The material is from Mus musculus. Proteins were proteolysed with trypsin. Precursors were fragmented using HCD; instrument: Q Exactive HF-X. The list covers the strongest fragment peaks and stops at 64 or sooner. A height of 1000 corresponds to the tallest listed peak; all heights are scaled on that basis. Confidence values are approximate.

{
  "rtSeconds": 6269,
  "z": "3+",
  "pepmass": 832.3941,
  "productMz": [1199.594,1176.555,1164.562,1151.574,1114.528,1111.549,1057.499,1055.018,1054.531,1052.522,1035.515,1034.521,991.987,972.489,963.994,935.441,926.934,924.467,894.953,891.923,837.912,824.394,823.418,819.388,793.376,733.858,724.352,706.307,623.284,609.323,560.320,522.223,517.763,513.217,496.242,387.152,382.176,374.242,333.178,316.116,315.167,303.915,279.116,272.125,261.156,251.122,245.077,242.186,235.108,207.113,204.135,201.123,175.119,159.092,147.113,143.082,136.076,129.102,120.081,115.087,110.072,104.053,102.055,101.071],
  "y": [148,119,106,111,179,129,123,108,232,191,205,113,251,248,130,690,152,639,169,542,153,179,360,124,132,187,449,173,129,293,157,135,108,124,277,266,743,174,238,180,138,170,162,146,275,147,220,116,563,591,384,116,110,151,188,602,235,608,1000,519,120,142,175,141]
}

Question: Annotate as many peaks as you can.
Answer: 147.113 is y1+; 261.156 is y2+; 374.242 is y3+; 560.320 is y4+; 1114.528 is y8+; 891.923 is y14++; 935.441 is y15++; 991.987 is y16++; 1057.499 is y17++; 235.108 is b2+; 382.176 is b3+; 513.217 is b4+; 129.102 is y1-H2O+; 926.934 is y15-NH3++; 207.113 is a2+; 101.071 is imm(Q); 104.053 is imm(M); 110.072 is imm(H); 120.081 is imm(F); 159.092 is imm(W)

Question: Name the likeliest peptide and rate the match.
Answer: SFFMISPTDQQVHC(cam)WAWLNK
P(correct): 99%
Runners-up: none in contention
Probably co-isolated: AAEDYGVIKTDMFQTVDLYEGK [z=3] - 143.082 is b2+; 204.135 is y2+; 272.125 is b3+; 333.178 is y3+; 387.152 is b4+; 496.242 is y4+; 609.323 is y5+; 706.307 is b7+; 724.352 is y6+; 819.388 is b8+; 823.418 is y7+; 924.467 is y8+; 1052.522 is y9+; 1199.594 is y10+